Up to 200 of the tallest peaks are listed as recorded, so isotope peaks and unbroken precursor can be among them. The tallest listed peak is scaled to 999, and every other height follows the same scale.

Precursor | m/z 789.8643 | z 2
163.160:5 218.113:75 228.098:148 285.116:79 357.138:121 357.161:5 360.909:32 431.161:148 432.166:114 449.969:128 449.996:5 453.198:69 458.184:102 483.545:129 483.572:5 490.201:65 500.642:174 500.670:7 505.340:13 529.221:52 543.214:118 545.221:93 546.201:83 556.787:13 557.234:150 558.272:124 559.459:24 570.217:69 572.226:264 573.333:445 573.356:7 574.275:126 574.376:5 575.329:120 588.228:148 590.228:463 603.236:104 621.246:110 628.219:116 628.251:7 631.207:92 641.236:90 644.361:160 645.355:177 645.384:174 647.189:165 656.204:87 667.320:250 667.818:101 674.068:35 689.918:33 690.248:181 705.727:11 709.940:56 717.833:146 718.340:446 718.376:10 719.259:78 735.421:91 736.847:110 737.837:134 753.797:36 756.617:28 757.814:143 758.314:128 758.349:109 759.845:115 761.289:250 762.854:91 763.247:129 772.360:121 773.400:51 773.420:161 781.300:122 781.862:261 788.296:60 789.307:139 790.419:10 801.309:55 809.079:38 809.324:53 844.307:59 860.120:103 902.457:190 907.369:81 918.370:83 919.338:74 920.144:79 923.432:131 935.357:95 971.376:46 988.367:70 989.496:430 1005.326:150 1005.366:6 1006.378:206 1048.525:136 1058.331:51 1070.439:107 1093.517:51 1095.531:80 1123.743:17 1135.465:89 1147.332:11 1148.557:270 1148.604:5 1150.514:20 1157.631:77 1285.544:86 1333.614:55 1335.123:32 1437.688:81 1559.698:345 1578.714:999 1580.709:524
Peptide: [Carbamidomethyl]-STGEGTSEEAPLSTR, probability 0.70; alternatively another sequence or form, probability 0.30
Neutral mass: 1577.714 Da
Fragment assignments:
| m/z | ion |
|---|---|
| 1578.71 | precursor |
| 590.23 | b6 |
| 573.33 | y5 |
| 989.50 | y9 |
| 572.23 | b6-H2O |
| 667.32 | y13++ |
| 1006.38 | b10 |
| 902.46 | y8 |
| 773.42 | y7 |
| 644.36 | y6 |
| 228.10 | b2-H2O |
| 717.83 | y14++ |
| 574.28 | y11++ |
| 667.82 | y13++ isotope |
| 935.36 | b9 |
| 1285.54 | b13-H2O |
| 285.12 | b3-H2O |
| 218.11 | a2 |
| 988.37 | b10-H2O |
| 1333.61 | y13 |

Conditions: Sample source (organism): Mus musculus. The sample: method: nanoLC-MS/MS, timsTOF Pro. The peptides come from proteins digested with trypsin.